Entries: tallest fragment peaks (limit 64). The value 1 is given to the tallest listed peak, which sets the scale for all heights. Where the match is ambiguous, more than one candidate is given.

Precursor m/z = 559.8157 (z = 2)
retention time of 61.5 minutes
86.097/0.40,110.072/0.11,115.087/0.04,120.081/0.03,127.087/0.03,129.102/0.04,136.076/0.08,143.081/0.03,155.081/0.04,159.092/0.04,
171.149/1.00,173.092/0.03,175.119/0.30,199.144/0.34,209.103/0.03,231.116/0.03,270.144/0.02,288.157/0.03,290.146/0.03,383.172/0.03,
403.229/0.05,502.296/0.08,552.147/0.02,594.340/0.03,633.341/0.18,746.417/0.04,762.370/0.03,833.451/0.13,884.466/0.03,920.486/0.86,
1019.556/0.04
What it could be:
1. VVSSLMVLDR	99%
PTMs: none | Formula: C48H87N13O15S | Calculated mass: 1117.6165 Da | Precursor error: +0.3 ppm | Explained intensity: 84% | Bonds covered: 9 of 9 | Precursor neutral mass: 1117.617 Da
Peak assignments: {"86.097": "imm L/I", "171.149": "a2", "175.119": "y1", "199.144": "b2", "231.116": "MV internal", "270.144": "SSL-H2O internal", "288.157": "SSL internal", "290.146": "y2", "403.229": "y3", "502.296": "y4", "633.341": "y5", "746.417": "y6", "833.451": "y7", "920.486": "y8", "1019.556": "y9"}

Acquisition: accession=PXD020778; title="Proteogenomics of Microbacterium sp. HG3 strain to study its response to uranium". Material from Microbacterium sp. was analysed. The sample: strain: HG3. Peptides were produced with trypsin as the protease. Instrument of acquisition: Q Exactive HF.